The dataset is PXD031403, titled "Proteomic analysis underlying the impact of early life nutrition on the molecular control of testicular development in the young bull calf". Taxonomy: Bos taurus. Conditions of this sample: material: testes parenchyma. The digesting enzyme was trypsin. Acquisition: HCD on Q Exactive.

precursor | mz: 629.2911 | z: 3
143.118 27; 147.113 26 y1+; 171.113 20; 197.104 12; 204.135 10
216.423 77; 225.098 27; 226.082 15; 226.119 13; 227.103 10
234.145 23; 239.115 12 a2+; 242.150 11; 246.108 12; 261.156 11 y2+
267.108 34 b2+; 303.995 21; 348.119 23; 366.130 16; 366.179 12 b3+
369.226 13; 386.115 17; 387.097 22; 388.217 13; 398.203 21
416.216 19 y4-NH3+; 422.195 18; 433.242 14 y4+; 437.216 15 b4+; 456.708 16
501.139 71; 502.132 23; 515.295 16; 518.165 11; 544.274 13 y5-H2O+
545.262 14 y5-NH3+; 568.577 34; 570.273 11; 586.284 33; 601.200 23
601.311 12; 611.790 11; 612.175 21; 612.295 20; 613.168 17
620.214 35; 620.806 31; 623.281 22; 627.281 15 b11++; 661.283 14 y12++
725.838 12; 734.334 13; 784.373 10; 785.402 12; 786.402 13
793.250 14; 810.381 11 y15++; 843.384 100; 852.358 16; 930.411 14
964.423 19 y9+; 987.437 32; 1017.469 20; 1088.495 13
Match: HEVAKPEMSEN[Deamidated]AETANK - probable
Molecular formula: C77H124N22O31S
Calculated monoisotopic mass: 1884.8524 Da
Precursor error: -0.5 ppm
Matched intensity: 17%
Cleavages seen: 9 of 16
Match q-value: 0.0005
Organism: Bos taurus
Precursor neutral mass: 1884.851 Da
Order taken from the database: H1-E2, P6-M8, S9-N11, A12-E13, T14-A15